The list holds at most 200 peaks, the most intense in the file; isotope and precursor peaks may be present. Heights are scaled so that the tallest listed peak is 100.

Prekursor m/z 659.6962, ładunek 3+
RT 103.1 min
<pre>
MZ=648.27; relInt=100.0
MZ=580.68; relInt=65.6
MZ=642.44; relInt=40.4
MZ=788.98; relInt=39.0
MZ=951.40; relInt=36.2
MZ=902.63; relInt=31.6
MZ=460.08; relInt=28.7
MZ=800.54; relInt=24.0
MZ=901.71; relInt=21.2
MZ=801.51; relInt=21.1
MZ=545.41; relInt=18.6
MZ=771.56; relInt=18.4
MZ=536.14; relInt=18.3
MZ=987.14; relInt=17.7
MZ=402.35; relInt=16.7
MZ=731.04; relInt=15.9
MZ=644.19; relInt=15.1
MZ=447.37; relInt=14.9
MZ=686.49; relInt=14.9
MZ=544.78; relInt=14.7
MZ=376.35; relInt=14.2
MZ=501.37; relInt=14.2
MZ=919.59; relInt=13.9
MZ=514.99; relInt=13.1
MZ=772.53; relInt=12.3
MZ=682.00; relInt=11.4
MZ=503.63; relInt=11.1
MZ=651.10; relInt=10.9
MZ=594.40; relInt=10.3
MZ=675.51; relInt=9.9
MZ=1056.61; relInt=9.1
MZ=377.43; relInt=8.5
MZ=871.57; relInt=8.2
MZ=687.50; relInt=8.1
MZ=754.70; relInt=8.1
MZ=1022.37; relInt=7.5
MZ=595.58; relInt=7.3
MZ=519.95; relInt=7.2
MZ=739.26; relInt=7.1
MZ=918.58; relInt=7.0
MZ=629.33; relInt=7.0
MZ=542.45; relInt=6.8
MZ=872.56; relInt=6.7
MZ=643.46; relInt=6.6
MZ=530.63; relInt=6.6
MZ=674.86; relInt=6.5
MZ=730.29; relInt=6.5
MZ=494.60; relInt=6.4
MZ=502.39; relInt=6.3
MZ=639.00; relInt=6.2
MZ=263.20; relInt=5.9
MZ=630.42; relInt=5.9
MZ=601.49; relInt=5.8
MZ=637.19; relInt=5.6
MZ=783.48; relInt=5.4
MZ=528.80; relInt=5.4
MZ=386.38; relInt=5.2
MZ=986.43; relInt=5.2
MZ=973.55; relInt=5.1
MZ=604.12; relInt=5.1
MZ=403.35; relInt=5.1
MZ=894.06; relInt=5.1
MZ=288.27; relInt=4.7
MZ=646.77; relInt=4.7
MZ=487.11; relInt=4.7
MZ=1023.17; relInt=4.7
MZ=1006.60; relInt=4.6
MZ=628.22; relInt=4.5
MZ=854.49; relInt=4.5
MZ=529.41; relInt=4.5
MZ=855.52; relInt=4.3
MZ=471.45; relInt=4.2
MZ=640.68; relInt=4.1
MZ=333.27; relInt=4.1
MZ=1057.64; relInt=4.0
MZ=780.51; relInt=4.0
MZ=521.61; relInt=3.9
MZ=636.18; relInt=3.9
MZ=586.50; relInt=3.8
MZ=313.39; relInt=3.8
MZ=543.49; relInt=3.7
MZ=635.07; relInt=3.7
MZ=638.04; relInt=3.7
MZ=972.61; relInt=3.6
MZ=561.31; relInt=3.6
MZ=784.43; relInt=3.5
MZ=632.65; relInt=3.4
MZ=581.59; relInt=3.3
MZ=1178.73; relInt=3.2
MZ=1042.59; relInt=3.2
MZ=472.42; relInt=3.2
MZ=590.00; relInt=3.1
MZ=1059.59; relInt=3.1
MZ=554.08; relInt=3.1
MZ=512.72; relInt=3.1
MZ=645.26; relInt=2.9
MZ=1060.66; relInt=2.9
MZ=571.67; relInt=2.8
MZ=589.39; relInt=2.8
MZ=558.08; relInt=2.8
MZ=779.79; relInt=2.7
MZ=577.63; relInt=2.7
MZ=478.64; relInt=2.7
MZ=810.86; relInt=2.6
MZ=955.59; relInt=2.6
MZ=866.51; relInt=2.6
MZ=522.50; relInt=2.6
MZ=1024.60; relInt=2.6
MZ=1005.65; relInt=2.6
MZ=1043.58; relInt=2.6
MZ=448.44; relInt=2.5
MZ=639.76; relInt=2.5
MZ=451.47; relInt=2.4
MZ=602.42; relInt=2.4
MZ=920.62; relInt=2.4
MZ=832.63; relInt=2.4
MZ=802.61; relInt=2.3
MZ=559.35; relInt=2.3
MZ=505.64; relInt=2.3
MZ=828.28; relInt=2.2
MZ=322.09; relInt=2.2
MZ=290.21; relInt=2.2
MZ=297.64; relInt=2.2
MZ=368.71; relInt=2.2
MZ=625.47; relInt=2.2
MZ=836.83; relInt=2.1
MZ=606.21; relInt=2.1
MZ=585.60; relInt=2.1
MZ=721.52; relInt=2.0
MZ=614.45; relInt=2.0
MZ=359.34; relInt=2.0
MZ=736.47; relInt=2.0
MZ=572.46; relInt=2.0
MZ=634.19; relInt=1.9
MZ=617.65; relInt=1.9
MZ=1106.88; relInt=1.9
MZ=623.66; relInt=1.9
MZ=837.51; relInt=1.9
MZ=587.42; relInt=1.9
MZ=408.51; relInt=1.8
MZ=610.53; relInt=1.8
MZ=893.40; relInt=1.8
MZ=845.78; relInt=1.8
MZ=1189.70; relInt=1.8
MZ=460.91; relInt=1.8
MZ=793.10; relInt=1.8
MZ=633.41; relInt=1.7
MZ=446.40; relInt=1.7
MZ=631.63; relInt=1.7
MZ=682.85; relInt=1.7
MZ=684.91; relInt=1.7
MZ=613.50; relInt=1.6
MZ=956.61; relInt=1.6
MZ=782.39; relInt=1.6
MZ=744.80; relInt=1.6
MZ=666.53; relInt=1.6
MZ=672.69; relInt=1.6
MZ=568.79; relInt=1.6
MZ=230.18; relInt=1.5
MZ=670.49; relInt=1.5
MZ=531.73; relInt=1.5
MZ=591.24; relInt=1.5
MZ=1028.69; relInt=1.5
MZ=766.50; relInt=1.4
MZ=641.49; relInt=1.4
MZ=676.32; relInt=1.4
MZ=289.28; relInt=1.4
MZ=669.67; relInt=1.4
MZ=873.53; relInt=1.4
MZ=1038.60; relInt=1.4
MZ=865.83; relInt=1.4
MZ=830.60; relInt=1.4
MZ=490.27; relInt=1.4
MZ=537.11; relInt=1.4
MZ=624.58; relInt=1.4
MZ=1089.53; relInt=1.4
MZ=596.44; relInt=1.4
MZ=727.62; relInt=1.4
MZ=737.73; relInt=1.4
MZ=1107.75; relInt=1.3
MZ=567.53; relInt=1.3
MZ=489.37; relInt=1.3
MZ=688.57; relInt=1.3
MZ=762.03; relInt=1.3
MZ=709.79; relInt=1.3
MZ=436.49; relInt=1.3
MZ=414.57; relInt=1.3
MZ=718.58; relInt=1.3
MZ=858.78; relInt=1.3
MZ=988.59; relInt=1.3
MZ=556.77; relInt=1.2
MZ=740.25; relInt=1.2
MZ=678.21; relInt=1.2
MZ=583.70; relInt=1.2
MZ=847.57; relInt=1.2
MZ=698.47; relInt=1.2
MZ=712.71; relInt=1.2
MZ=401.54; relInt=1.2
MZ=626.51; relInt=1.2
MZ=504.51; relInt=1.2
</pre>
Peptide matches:
- [+229.1629]-AGIATQFSTANGQVNLR - 0.99
Monoisotopic mass: 1976.0642 Da
Mass error: +1.3 ppm
Cleavages seen: 11 of 16
From protein: Zinc finger protein 148 (ZNF148, Q9UQR1)
Location: 742-758
Species: Homo sapiens
Measured neutral mass: 1976.067 Da
Explained peaks: y2 = 288.27 | y3 = 402.35 | y3 13C = 403.35 | b7++ = 460.08 | b3 = 471.45 | y4 = 501.37 | y4 13C = 502.39 | b8++ = 503.63 | b4 = 542.45 | b10-H2O++ = 580.68 | b5-H2O = 625.47 | y6 = 686.49 | y6 13C = 687.50 | b6 = 771.56 | y7 = 800.54 | y8 = 871.57 | b7 = 918.58 | y9 = 972.61 | b8 = 1005.65 | y10 = 1059.59

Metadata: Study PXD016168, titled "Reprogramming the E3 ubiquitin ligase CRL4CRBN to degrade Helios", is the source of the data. Material from Homo sapiens was analysed. Experimental condition: run type: fraction series; strain: Jurkat; material: cells; health: T-cell acute lymphoblastic leukemia cell line; time: 4 hours; tmt channels: vehicle (DMSO) x3, ALV1 1 µM, ALV2 1 µM; fraction: 20. Protein cleavage by trypsin. The peptide ions were fragmented by CID; the mass spectrometer was Orbitrap Fusion Lumos. The fragment scans are low resolution (about ±0.5 m/z).